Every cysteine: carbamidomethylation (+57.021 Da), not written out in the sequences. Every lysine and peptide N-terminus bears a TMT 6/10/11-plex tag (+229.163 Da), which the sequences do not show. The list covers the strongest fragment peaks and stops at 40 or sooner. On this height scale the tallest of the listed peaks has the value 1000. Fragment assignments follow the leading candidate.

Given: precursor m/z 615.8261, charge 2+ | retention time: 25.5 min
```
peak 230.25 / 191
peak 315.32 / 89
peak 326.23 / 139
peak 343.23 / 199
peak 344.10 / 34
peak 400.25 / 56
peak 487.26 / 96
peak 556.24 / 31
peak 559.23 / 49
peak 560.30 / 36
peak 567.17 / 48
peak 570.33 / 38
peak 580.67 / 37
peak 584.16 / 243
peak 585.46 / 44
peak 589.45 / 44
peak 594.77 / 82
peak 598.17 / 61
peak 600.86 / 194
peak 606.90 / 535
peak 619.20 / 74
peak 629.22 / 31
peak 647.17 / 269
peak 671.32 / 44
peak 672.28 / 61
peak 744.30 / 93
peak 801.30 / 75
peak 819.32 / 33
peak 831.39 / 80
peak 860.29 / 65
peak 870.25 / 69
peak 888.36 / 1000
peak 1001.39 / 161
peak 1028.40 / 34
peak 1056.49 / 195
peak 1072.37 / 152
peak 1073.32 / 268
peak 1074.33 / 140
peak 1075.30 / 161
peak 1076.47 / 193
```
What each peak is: 584.16 -> y6; 831.39 -> y8 +SC; 888.36 -> y9 +G; 400.25 -> b2 +LG; 647.17 -> b4 +SC; 801.30 -> b6 +PG; 1056.49 -> b9 +SPA; 326.23 -> y3-17; 567.17 -> y6-17; 629.22 -> b4-18; 315.32 -> a1; 619.20 -> a4; 1028.40 -> a9; 343.23 -> b1 or y3; 487.26 -> y5 or b3; 744.30 -> y7 or b5; 606.90 -> precursor-18(2+)
Call: LGSCPGSPAR
Est. probability: 99%
Mods: only the fixed ones
Calculated mass: 1229.6389 Da
Precursor mass error: -1.1 ppm
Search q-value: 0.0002
Organism: Mus musculus
Neutral mass: 1229.638 Da
Residues the ladder does not order: S3-C4, P5-G6, S7-A9

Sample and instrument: In terms of species, the sample is from Mus musculus. The peptides result from digestion with trypsin. Ion dissociation was performed by CID. MS2 resolution: low (0.5 m/z tolerance).